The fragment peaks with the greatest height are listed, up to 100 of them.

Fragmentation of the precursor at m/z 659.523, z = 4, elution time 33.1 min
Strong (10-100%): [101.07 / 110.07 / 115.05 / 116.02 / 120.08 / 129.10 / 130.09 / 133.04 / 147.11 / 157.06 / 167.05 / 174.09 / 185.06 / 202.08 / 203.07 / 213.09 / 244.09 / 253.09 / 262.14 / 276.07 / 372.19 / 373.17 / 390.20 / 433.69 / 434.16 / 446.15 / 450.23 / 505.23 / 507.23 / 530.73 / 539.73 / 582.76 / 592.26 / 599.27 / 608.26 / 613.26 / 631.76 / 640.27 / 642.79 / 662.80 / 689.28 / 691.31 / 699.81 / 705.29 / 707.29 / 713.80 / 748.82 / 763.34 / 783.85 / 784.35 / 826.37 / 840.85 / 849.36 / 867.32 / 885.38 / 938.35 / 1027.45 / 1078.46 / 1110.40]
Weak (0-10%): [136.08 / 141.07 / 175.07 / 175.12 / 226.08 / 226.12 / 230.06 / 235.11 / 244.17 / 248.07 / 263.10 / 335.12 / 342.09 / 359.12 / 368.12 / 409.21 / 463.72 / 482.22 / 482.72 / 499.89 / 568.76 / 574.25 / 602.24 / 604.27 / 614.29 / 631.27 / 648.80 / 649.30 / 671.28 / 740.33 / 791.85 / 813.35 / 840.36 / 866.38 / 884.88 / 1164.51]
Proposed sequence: SNPDQRDVDHDFVGDAC[Carbamidomethyl]DSDQDK
Chance of being right: 0.99
PTMs: carbamidomethylation on C17
Formula: C104H155N33O46S
Monoisotopic mass: 2634.0525 Da
Backbone bonds with an ion: 16 of 22
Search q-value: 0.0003
From protein: Cartilage oligomeric matrix protein (COMP, F6U3D3)
Protein positions: 418-440
Protein's organism: Equus caballus
Measured neutral mass: 2634.063 Da
Order not shown by the fragments: S1-N2, P3-D7, V8-D9
Marked peaks:
- imm Q, 101.07
- imm H, 110.07
- imm F, 120.08
- y(1)-H2O, 129.10
- y(1)-NH3, 130.09
- imm C(cam), 133.04
- y(1), 147.11
- a(2), 174.09
- DS-CO internal, 175.07
- b(2)-NH3, 185.06
- b(2), 202.08
- DS internal, 203.07
- PD internal, 213.09
- DF-CO internal, 235.11
- DQ internal, 244.09
- C[Carbamidomethyl]D-CO internal, 248.07
- DH internal, 253.09
- y(2), 262.14
- DF internal, 263.10
- C[Carbamidomethyl]D internal, 276.07
- DQD internal, 359.12
- DHD internal, 368.12
- y(3)-H2O, 372.19
- y(3)-NH3, 373.17
- y(3), 390.20
- y(7)^2+, 434.16
- DSDQ internal, 446.15
- y(4), 505.23
- y(5)-H2O, 574.25
- b(10)^2+, 582.76
- y(5), 592.26
- b(11)-H2O^2+, 631.27
- b(11)-NH3^2+, 631.76
- b(11)^2+, 640.27
- y(6)-H2O, 689.28
- b(12)-NH3^2+, 705.29
- y(6), 707.29
- b(12)^2+, 713.80
- b(13)^2+, 763.34
- b(14)^2+, 791.85
- b(7), 813.35
- b(15)-H2O^2+, 840.36
- b(15)-NH3^2+, 840.85
- b(15)^2+, 849.36
- y(7), 867.32
- b(16)^2+, 884.88
- b(16)^2+ isotope, 885.38
- y(8), 938.35
- b(9), 1027.45
- y(10), 1110.40
- b(10), 1164.51

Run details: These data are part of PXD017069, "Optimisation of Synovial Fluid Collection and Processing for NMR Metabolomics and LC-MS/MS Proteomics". The biological material was derived from Equus caballus. Methodological study optimising the collection and processing of equine synovial fluid for NMR metabolomics and LC-MS/MS proteomics. The proteomics part tests reproducibility of native synovial fluid digestion versus ProteoMiner bead enrichment, on-bead digestion, and the addition of a Lys-C pre-digestion step before trypsin, with replicate digests. The sample: material: synovial fluid; digestion: Lys-C then trypsin. The digesting enzyme was trypsin. Recorded on Q Exactive.